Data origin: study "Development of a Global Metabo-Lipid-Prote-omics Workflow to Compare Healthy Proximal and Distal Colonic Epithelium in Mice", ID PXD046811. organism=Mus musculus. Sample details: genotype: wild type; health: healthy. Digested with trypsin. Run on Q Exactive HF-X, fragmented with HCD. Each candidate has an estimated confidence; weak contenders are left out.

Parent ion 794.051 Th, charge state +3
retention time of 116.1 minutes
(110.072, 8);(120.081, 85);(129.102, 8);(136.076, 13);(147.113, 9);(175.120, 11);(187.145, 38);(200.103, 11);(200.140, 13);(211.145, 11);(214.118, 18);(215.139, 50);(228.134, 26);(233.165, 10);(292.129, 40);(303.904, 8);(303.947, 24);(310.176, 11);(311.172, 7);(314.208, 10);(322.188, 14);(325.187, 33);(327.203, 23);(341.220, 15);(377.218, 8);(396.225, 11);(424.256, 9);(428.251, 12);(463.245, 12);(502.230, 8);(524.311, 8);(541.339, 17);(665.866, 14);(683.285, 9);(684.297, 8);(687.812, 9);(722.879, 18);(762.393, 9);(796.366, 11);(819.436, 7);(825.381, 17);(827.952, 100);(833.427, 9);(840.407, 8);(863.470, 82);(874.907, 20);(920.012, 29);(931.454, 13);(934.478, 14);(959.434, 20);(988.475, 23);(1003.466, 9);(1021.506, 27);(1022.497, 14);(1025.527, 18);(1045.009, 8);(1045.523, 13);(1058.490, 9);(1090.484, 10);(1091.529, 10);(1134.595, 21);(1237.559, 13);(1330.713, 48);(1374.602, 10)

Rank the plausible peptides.
SGFINLVFQHFSYGVNEMYK, 0.99

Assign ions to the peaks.
110.072 (imm H) | 120.081 (imm F) | 129.102 (y1-H2O) | 136.076 (imm Y) | 147.113 (y1) | 292.129 (b3) | 310.176 (y2) | 327.203 (int NLV) | 341.220 (int INL) | 502.230 (y8++) | 684.297 (y5) | 687.812 (y11++) | 825.381 (y13++) | 840.407 (y7) | 874.907 (y14++) | 931.454 (y15++) | 988.475 (y16++) | 1003.466 (y8) | 1045.009 (y17++) | 1090.484 (y9) | 1237.559 (y10) | 1374.602 (y11)